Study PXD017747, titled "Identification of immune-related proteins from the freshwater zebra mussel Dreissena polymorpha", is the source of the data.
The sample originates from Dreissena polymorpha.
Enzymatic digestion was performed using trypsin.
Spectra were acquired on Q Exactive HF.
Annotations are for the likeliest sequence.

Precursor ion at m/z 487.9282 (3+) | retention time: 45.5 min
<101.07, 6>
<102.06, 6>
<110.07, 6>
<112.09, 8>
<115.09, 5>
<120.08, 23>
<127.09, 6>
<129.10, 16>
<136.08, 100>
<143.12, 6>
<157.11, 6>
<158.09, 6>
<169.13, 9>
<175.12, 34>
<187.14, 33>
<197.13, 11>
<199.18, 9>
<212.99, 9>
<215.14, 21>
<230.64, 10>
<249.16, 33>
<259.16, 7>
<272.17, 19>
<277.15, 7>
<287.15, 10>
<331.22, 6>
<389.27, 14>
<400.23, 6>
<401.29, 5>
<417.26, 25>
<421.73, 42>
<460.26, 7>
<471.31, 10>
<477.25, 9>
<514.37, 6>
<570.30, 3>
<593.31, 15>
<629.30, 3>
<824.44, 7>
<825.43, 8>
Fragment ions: 175.12 [y1], 331.22 [y2], 460.26 [y3], 230.64 [y3²⁺], 421.73 [y7²⁺], 593.31 [y10²⁺], 277.15 [b2], 157.11 [y1-H2O], 158.09 [y1-NH3], 629.30 [y5-NH3], 824.44 [y7-H2O], 825.43 [y7-NH3], 477.25 [y8-H2O²⁺], 249.16 [a2], 169.13 [internal-PV-CO], 187.14 [internal-LT-CO], 197.13 [internal-PV], 215.14 [internal-LT], 102.06 [immonium E], 112.09 [immonium R-NH3], 136.08 [immonium Y]
Match: YLTLEPVADERR (90%)
Modified residues: none | Precursor mass error: +0.3 ppm | Matched intensity: 67% | Backbone bonds with an ion: 5 of 11 | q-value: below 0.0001 | Measured neutral mass: 1460.763 Da | Order taken from the database: Y1-L2, T3-E5, P6-D9